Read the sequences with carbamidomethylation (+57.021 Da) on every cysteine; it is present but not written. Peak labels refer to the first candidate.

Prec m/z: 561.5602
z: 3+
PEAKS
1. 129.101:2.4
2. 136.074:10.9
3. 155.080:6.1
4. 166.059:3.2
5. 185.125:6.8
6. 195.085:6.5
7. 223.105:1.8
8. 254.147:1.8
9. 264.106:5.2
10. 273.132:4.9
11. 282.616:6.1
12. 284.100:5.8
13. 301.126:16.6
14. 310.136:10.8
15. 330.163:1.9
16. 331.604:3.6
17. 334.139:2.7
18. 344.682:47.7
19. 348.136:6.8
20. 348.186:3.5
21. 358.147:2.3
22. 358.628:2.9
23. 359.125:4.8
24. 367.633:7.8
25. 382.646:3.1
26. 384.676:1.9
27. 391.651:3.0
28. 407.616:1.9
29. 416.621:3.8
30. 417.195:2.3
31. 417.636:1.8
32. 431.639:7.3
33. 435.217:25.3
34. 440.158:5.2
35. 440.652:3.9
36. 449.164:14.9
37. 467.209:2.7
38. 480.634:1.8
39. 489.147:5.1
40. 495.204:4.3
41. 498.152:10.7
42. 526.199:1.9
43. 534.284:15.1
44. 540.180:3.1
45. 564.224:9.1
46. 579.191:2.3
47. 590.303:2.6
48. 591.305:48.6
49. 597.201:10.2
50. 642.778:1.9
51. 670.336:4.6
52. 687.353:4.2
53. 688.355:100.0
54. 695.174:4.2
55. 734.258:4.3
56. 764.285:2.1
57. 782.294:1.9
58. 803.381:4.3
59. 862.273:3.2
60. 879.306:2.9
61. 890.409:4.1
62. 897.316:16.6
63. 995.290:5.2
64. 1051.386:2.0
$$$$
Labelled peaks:
185.125	y1+
348.186	y2+
435.217	y3+
534.284	y4+
591.305	y5+
688.355	y6+
344.682	y6++
803.381	y7+
890.409	y8+
301.126	b2+
358.147	b3+
495.204	b4+
331.604	b5++
995.290	b8+
498.152	b8++
642.778	y12-H3PO4++
564.224	b5-H3PO4+
282.616	b5-H3PO4++
348.136	b6-H3PO4++
782.294	b7-H3PO4+
391.651	b7-H3PO4++
897.316	b8-H3PO4+
449.164	b8-H3PO4++
489.147	b8-H2O++
1051.386	b10-H3PO4+
526.199	b10-H3PO4++
273.132	a2+
467.209	a4+
155.080	int. PG
195.085	int. HG
254.147	int. PGV
136.074	Y immonium
First choice: YHGHS[+79.9663]MSDPGVSYR[+10.0083]
Match confidence: almost certain
Next best: -
Modifications: phosphorylation on S5 and a heavy SILAC label on R14 | Calculated mass: 1681.6584 Da | Precursor mass error: +0.2 ppm | Share of listed intensity explained: 76% | Backbone bonds with an ion: 12 of 13 | Precursor neutral mass: 1681.659 Da | Residues the ladder does not order: Y1-H2

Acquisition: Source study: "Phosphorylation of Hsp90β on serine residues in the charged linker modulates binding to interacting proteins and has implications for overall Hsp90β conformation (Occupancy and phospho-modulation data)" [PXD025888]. The sample comes from Homo sapiens. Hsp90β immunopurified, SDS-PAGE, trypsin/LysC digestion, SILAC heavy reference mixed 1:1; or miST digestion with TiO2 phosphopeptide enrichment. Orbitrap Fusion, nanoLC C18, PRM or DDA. The instrument was Orbitrap Fusion.